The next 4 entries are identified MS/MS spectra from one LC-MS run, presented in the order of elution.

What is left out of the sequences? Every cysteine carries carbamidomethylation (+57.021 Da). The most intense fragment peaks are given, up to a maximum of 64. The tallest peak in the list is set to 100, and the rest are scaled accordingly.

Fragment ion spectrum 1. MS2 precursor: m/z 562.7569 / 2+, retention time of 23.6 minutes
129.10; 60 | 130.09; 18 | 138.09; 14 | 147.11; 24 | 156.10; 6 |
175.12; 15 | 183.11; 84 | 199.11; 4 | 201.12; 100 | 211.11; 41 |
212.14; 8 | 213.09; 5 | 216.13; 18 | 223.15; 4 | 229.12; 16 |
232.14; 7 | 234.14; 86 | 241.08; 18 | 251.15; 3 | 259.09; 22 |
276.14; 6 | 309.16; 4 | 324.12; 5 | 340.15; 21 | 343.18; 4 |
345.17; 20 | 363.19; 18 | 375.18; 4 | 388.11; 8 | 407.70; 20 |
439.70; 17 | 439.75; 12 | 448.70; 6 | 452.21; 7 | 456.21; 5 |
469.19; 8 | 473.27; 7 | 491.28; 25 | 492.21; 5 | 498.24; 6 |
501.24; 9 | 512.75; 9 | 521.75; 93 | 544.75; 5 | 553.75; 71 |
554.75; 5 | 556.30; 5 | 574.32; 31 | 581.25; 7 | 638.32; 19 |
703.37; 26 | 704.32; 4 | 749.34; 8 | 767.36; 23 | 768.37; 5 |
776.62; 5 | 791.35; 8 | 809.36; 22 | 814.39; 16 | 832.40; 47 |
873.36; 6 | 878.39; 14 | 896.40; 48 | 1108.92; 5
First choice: EVEEM[+15.9949]KESK, probability 0.99
Intensity explained: 65%
Cleavages seen: 8 of 8
Assignments:
129.10; 60 [y1-H2O+] | 130.09; 18 [y1-NH3+] | 138.09; 14 [none] | 147.11; 24 [y1+] | 156.10; 6 [none] |
175.12; 15 [none] | 183.11; 84 [none] | 199.11; 4 [none] | 201.12; 100 [a2+] | 211.11; 41 [b2-H2O+] |
212.14; 8 [none] | 213.09; 5 [none] | 216.13; 18 [y2-H2O+] | 223.15; 4 [none] | 229.12; 16 [b2+] |
232.14; 7 [none] | 234.14; 86 [y2+] | 241.08; 18 [internal EE-H2O] | 251.15; 3 [none] | 259.09; 22 [internal EE] |
276.14; 6 [internal M[+15.9949]K] | 309.16; 4 [none] | 324.12; 5 [none] | 340.15; 21 [b3-H2O+] | 343.18; 4 [none] |
345.17; 20 [y3-H2O+] | 363.19; 18 [y3+] | 375.18; 4 [y6-H2O++] | 388.11; 8 [none] | 407.70; 20 [none] |
439.70; 17 [y7-H2O++] | 439.75; 12 [none] | 448.70; 6 [y7++] | 452.21; 7 [none] | 456.21; 5 [none] |
469.19; 8 [b4-H2O+] | 473.27; 7 [y4-H2O+] | 491.28; 25 [y4+] | 492.21; 5 [none] | 498.24; 6 [y8++] |
501.24; 9 [none] | 512.75; 9 [none] | 521.75; 93 [none] | 544.75; 5 [none] | 553.75; 71 [precursor-H2O++] |
554.75; 5 [none] | 556.30; 5 [none] | 574.32; 31 [y5-CH4SO+] | 581.25; 7 [none] | 638.32; 19 [y5+] |
703.37; 26 [none] | 704.32; 4 [none] | 749.34; 8 [y6-H2O+] | 767.36; 23 [y6+] | 768.37; 5 [none] |
776.62; 5 [none] | 791.35; 8 [none] | 809.36; 22 [none] | 814.39; 16 [none] | 832.40; 47 [y7-CH4SO+] |
873.36; 6 [b7-H2O+] | 878.39; 14 [y7-H2O+] | 896.40; 48 [y7+] | 1108.92; 5 [none]

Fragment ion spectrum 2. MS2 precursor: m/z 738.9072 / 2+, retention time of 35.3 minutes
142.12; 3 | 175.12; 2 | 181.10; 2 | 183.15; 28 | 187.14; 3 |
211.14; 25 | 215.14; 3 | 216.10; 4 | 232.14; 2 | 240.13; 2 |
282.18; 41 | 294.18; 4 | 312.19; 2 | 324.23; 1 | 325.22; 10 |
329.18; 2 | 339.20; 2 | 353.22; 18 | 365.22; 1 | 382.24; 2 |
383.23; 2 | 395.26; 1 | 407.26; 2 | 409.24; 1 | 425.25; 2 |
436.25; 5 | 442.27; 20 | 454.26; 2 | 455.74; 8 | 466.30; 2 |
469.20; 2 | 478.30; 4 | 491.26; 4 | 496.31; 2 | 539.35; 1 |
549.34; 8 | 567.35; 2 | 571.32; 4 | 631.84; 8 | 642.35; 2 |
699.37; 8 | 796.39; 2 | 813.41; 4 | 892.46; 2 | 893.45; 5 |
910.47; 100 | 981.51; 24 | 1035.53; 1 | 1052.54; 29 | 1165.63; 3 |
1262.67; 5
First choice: LTPLAAPNGAEPLGR, probability 0.99
Intensity explained: 91%
Cleavages seen: 12 of 14
Assignments:
142.12; 3 [none] | 175.12; 2 [y1+] | 181.10; 2 [none] | 183.15; 28 [internal PL-CO] | 187.14; 3 [a2+] |
211.14; 25 [internal PL] | 215.14; 3 [b2+] | 216.10; 4 [none] | 232.14; 2 [y2+] | 240.13; 2 [internal AAP] |
282.18; 41 [internal PLA] | 294.18; 4 [b3-H2O+] | 312.19; 2 [b3+] | 324.23; 1 [none] | 325.22; 10 [none] |
329.18; 2 [none] | 339.20; 2 [none] | 353.22; 18 [internal PLAA] | 365.22; 1 [none] | 382.24; 2 [none] |
383.23; 2 [internal TPLA] | 395.26; 1 [none] | 407.26; 2 [b4-H2O+] | 409.24; 1 [none] | 425.25; 2 [y4-NH3+] |
436.25; 5 [none] | 442.27; 20 [y4+] | 454.26; 2 [none] | 455.74; 8 [y9++] | 466.30; 2 [none] |
469.20; 2 [internal PNGAE] | 478.30; 4 [b5-H2O+] | 491.26; 4 [y10++] | 496.31; 2 [b5+] | 539.35; 1 [a6+] |
549.34; 8 [b6-H2O+] | 567.35; 2 [b6+] | 571.32; 4 [y5+] | 631.84; 8 [y13++] | 642.35; 2 [y6+] |
699.37; 8 [y7+] | 796.39; 2 [y8-NH3+] | 813.41; 4 [y8+] | 892.46; 2 [y9-H2O+] | 893.45; 5 [y9-NH3+] |
910.47; 100 [y9+] | 981.51; 24 [y10+] | 1035.53; 1 [none] | 1052.54; 29 [y11+] | 1165.63; 3 [y12+] |
1262.67; 5 [y13+]

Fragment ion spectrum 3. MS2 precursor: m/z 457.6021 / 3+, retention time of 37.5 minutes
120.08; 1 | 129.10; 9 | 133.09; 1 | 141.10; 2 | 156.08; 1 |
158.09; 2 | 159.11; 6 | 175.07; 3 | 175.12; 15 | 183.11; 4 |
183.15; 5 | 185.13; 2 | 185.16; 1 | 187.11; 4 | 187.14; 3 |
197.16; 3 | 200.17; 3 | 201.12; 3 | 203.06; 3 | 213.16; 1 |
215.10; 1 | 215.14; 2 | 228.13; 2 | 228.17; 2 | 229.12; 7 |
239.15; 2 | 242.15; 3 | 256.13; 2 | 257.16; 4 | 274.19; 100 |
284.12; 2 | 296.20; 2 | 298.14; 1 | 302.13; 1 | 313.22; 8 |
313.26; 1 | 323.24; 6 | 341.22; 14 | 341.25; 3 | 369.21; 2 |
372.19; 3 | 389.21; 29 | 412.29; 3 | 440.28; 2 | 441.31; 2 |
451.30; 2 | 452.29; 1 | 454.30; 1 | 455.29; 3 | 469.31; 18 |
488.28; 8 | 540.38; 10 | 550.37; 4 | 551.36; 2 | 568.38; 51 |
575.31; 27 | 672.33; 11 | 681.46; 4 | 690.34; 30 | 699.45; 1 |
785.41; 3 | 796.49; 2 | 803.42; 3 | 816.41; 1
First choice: KVLAGVLDSVDVR, probability 0.99
Intensity explained: 87%
Cleavages seen: 11 of 12
Assignments:
120.08; 1 [none] | 129.10; 9 [none] | 133.09; 1 [none] | 141.10; 2 [none] | 156.08; 1 [none] |
158.09; 2 [y1-NH3+] | 159.11; 6 [internal SV-CO] | 175.07; 3 [internal DS-CO] | 175.12; 15 [y1+] | 183.11; 4 [none] |
183.15; 5 [none] | 185.13; 2 [internal LA] | 185.16; 1 [internal VL-CO] | 187.11; 4 [internal SV] | 187.14; 3 [none] |
197.16; 3 [none] | 200.17; 3 [a2+] | 201.12; 3 [internal LD-CO] | 203.06; 3 [internal DS] | 213.16; 1 [internal VL] |
215.10; 1 [internal VD] | 215.14; 2 [none] | 228.13; 2 [internal AGV] | 228.17; 2 [b2+] | 229.12; 7 [internal LD] |
239.15; 2 [none] | 242.15; 3 [internal LAG] | 256.13; 2 [none] | 257.16; 4 [y2-NH3+] | 274.19; 100 [y2+] |
284.12; 2 [internal DSV-H2O] | 296.20; 2 [none] | 298.14; 1 [none] | 302.13; 1 [internal DSV] | 313.22; 8 [none] |
313.26; 1 [a3+] | 323.24; 6 [b3-H2O+] | 341.22; 14 [internal VLAG] | 341.25; 3 [b3+] | 369.21; 2 [none] |
372.19; 3 [y3-NH3+] | 389.21; 29 [y3+] | 412.29; 3 [b4+] | 440.28; 2 [none] | 441.31; 2 [a5+] |
451.30; 2 [b5-H2O+] | 452.29; 1 [none] | 454.30; 1 [none] | 455.29; 3 [none] | 469.31; 18 [b5+] |
488.28; 8 [y4+] | 540.38; 10 [a6+] | 550.37; 4 [b6-H2O+] | 551.36; 2 [none] | 568.38; 51 [b6+] |
575.31; 27 [y5+] | 672.33; 11 [y6-H2O+] | 681.46; 4 [b7+] | 690.34; 30 [y6+] | 699.45; 1 [none] |
785.41; 3 [y7-H2O+] | 796.49; 2 [b8+] | 803.42; 3 [y7+] | 816.41; 1 [none]

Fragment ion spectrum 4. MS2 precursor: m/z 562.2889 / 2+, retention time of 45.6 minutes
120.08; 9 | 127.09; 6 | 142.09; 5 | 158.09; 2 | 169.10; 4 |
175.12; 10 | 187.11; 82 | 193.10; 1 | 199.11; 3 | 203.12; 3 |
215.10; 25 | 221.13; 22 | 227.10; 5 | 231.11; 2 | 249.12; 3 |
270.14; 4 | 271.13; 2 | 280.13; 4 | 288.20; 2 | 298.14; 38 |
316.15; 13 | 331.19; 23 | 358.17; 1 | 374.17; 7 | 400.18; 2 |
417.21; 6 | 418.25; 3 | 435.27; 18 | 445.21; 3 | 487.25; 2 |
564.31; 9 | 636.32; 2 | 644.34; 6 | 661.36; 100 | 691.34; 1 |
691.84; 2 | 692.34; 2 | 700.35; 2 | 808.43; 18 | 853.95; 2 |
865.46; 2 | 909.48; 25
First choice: DVTFPEFLR, probability 0.99
Intensity explained: 89%
Cleavages seen: 7 of 8
Assignments:
120.08; 9 [F immonium] | 127.09; 6 [none] | 142.09; 5 [none] | 158.09; 2 [y1-NH3+] | 169.10; 4 [none] |
175.12; 10 [y1+] | 187.11; 82 [a2+] | 193.10; 1 [none] | 199.11; 3 [internal PE-CO] | 203.12; 3 [none] |
215.10; 25 [b2+] | 221.13; 22 [internal TF-CO] | 227.10; 5 [internal PE] | 231.11; 2 [internal TF-H2O] | 249.12; 3 [internal TF] |
270.14; 4 [none] | 271.13; 2 [none] | 280.13; 4 [none] | 288.20; 2 [y2+] | 298.14; 38 [b3-H2O+] |
316.15; 13 [b3+] | 331.19; 23 [y5++] | 358.17; 1 [none] | 374.17; 7 [internal FPE] | 400.18; 2 [none] |
417.21; 6 [none] | 418.25; 3 [none] | 435.27; 18 [y3+] | 445.21; 3 [b4-H2O+] | 487.25; 2 [internal PEFL] |
564.31; 9 [y4+] | 636.32; 2 [none] | 644.34; 6 [y5-NH3+] | 661.36; 100 [y5+] | 691.34; 1 [none] |
691.84; 2 [none] | 692.34; 2 [none] | 700.35; 2 [none] | 808.43; 18 [y6+] | 853.95; 2 [none] |
865.46; 2 [none] | 909.48; 25 [y7+]

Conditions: Sample from Homo sapiens. The data were collected using HCD fragmentation.